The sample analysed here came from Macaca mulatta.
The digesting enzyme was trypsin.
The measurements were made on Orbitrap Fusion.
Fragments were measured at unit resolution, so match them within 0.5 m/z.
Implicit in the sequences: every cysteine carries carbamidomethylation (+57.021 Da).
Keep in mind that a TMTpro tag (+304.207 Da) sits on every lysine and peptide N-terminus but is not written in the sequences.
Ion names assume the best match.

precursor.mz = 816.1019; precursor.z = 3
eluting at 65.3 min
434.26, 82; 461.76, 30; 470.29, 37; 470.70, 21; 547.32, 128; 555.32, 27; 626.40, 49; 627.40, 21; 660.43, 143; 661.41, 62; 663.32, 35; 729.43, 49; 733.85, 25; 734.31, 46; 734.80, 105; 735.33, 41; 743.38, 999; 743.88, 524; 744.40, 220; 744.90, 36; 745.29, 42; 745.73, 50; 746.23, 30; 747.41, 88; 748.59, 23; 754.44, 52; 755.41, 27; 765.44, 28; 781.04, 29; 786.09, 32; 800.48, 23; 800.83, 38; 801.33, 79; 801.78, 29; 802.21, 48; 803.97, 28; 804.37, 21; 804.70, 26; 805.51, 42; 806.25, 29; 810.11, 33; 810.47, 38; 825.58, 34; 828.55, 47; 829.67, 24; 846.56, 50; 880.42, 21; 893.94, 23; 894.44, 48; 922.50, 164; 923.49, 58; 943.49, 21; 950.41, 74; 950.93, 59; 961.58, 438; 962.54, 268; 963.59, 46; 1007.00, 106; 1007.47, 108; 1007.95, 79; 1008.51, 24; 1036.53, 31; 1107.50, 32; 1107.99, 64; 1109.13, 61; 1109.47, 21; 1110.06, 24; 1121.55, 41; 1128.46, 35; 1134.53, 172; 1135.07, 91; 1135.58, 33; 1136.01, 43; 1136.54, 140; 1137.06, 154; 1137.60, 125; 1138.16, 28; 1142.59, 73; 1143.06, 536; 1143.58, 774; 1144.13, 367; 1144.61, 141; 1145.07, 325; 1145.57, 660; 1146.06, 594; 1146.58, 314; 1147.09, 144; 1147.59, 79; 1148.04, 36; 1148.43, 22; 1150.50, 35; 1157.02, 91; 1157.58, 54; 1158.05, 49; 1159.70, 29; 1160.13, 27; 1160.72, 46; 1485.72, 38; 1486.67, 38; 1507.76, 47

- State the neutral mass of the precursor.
  It is 2445.284 Da, since (m/z − 1.00728) × 3 gives that value.

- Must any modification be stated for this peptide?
  No modifications to list.

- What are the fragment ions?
  y12²⁺ 663.32
y13 1485.72
y13²⁺ 743.38
y18²⁺ 1007.47
b1 434.26
b2 547.32
b3 660.43
b4 747.41
b5 846.56
b6 961.58
b7 1121.55
b11 1507.76
b18²⁺ 1137.06
y8-NH3 922.50
b4-H2O 729.43
b5-H2O 828.55
y13-H2O²⁺ or y13-NH3²⁺ 734.80
b3 isotope 661.41
b4 isotope 748.59
b5-H2O isotope 829.67
y8-NH3 isotope 923.49
b6 isotope 962.54
y13 isotope 1486.67

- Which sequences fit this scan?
  EILSVDCSANNPAQAQLRR [very strong]

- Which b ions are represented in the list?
  b1, b2, b3, b4, b5, b6, b7, b11 and b18.

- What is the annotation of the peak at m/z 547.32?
  It is b2 at m/z 547.32: the first 2 residues (EI), charge 1+.

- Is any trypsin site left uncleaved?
  Yes, 1; the enzyme did not cut after R18.

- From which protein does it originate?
  Clusterin (CLU, A0A5F7ZJ02), residues 347 to 365.